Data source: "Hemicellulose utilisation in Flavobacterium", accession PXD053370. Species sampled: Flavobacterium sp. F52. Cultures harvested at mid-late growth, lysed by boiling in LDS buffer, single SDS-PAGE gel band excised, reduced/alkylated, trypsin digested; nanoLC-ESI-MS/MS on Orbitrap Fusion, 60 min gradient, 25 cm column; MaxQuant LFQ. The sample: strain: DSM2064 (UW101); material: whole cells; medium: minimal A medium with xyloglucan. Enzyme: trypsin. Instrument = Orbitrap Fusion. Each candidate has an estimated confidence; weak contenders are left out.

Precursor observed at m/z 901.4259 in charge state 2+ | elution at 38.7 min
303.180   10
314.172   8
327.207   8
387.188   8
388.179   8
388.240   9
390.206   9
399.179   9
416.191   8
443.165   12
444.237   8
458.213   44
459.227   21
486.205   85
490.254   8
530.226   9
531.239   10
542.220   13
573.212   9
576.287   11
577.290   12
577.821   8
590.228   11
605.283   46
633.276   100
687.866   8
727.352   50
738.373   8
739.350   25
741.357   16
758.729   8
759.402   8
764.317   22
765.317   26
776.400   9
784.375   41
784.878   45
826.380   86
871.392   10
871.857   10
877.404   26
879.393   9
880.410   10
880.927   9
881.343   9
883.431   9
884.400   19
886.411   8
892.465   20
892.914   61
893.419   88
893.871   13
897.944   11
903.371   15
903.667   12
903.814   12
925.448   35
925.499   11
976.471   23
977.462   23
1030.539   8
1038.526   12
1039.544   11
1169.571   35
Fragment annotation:
303.180: y(2)
390.206: y(3)
399.179: int(NHF)
458.213: a(4)
486.205: b(4)
576.287: y(4)
605.283: a(5)
633.276: b(5)
727.352: y(11)^2
739.350: y(5)
764.317: b(6)
784.375: y(12)^2
784.878: y(12)^2 iso1
826.380: y(6)
877.404: b(7)
892.914: parent-NH3^2
893.419: parent-NH3^2 iso1
925.448: y(7)
976.471: b(8)
1038.526: y(8)
1169.571: y(9)
Matches: {"AYNHFMLVSYWSQR": "99%"}
Modifications: none | Chemical formula: C84H116N22O21S | Theoretical neutral mass: 1800.8406 Da | Precursor error: -1.9 ppm | Matched intensity: 64% | Bonds covered: 11 of 13 | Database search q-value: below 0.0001 | Order not shown by the fragments: A1-Y2, Q13-R14